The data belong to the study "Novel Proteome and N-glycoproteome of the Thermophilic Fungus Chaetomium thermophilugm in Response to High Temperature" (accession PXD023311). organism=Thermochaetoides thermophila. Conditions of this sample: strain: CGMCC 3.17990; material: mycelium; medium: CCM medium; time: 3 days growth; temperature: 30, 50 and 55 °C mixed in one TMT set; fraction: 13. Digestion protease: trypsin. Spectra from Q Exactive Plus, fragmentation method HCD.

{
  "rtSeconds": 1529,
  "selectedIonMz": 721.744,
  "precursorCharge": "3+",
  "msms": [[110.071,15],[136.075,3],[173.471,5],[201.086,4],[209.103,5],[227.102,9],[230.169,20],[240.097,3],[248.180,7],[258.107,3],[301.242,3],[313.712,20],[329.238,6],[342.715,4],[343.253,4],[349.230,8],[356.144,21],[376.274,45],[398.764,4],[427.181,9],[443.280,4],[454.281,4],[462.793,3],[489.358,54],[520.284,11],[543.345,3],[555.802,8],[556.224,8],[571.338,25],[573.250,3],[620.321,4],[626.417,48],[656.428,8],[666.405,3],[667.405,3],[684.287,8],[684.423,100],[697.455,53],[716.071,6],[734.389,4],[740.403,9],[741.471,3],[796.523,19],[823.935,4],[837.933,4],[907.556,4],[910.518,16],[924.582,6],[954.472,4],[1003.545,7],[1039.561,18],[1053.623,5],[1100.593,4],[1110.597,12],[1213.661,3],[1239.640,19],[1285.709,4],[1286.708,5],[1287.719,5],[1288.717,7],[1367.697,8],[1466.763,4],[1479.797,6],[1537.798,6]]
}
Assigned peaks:
376.274 y1
489.358 y2
626.417 y3
313.712 y3^2+
697.455 y4
349.230 y4^2+
796.523 y5
398.764 y5^2+
924.582 y6
462.793 y6^2+
1053.623 y7
1479.797 y11
740.403 y11^2+
329.238 b1
443.280 b2
571.338 b3
684.423 b4
910.518 b6
1039.561 b7
1110.597 b8
1239.640 b9
1367.697 b10
1466.763 b11
1537.798 b12
837.933 b13^2+
907.556 y6-17
454.281 y6-17^2+
301.242 a1
543.345 a3
656.428 a4
716.071 p-17^3+
201.086 int EA
209.103 int AH
227.102 int PE
240.097 int EQ-18
258.107 int EQ
356.144 int PEE
427.181 int PEEA
556.224 int PEEAE
684.287 int PEEAEQ
110.071 imm H
230.169 cleaved tag
Interpretation: (tmt)-VNQLPEEAEQVAHLK(tmt)
Probability: 0.99
Mods: a TMT 6/10/11-plex tag on the N-terminus and a TMT 6/10/11-plex tag on K15 | Molecular formula: C90[13C]8H161N23[15N]2O29 | Share of listed intensity explained: 86% | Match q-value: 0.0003 | Taxon: Chaetomium thermophilum | Measured neutral mass: 2162.210 Da | Order not fixed by the main ion series: P5-E6